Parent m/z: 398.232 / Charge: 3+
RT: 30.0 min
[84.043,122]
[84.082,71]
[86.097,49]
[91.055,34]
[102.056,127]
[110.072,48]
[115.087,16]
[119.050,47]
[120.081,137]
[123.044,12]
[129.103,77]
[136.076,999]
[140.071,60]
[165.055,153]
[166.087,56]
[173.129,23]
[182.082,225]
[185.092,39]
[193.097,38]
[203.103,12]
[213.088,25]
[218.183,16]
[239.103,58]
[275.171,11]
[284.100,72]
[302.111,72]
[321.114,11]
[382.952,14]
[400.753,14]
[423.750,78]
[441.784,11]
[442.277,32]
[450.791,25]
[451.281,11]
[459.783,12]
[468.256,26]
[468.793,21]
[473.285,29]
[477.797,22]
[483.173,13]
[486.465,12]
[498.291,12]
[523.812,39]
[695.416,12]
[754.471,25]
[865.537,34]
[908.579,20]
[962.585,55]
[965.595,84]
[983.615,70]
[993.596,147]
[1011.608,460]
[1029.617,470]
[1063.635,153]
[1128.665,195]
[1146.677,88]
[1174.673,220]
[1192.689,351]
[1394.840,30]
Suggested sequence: ETVRIRKAGY
How sure: secure, 99%
Modified residues: none | Formula: C52H89N17O15 | Explained intensity: 53% | Protein: Unconventional myosin-X (MYO10, Q9HD67) | Species: Homo sapiens | Precursor neutral mass: 1191.674 Da
Fragment ions:
84.043,imm(E-H2O)
84.082,imm(K-NH3)
86.097,imm(L/I)
102.056,a1
136.076,imm(Y)
182.082,y1
203.103,a2
213.088,b2-H2O
239.103,y2
423.750,y7-NH3 2+
442.277,b7 2+
468.256,b4-H2O
468.793,b8-H2O 2+
473.285,y8-NH3 2+
477.797,b8 2+
523.812,y9-NH3 2+
865.537,b7-H2O
962.585,y8
983.615,a9
993.596,b9-H2O
1011.608,b9
1063.635,y9

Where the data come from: Sample organism: Homo sapiens. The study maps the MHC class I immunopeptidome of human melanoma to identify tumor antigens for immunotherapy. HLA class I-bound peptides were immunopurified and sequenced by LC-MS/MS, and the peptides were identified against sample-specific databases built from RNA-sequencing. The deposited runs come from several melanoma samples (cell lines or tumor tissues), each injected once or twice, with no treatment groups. Recorded for this sample: extract: MHC class I immunoprecipitated peptides. The peptides under study were measured in the absence of a protease digestion step. Run on orbitrap.